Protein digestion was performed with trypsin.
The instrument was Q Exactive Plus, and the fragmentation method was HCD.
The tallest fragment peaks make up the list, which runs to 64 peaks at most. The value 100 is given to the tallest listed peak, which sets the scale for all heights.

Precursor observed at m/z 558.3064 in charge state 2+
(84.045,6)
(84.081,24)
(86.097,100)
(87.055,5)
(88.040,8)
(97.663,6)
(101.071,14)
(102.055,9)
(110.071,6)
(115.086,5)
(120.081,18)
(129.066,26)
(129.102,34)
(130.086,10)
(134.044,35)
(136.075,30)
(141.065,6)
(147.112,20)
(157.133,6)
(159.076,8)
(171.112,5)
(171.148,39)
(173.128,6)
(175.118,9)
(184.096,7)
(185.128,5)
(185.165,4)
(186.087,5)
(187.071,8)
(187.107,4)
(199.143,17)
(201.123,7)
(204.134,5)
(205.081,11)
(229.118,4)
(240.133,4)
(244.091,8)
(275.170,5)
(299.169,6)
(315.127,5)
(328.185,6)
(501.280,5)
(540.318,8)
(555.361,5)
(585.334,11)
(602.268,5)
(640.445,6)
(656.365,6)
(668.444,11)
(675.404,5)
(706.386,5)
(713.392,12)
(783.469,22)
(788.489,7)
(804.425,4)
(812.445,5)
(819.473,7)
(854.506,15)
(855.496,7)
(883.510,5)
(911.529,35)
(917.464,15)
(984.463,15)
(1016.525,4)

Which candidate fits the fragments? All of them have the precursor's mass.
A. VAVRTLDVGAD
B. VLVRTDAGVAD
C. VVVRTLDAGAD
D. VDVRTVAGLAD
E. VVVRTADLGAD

VVVRTLDAGAD, option C. Number of matched b and y ions: 6 for A, 4 for B, 10 for C, 4 for D and 8 for E.

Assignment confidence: confident
Explained peaks:
y1+ +D: 134.044
y2+ +A: 205.081
y9+: 917.464
y10+ +V: 1016.525
b2+ +VV: 199.143
b5+ +VRT: 555.361
b6+ +L: 668.444
b7+ +D: 783.469
b8+ +A: 854.506
b9+ +G: 911.529
y2-H2O+: 187.071
y3-H2O+: 244.091
y4-H2O+: 315.127
a2+: 171.148
a6+: 640.445
AG-CO internal: 101.071
AG internal: 129.066
LD-CO internal: 201.123
LD internal: 229.118
Imm-L/I: 86.097
Imm-D: 88.040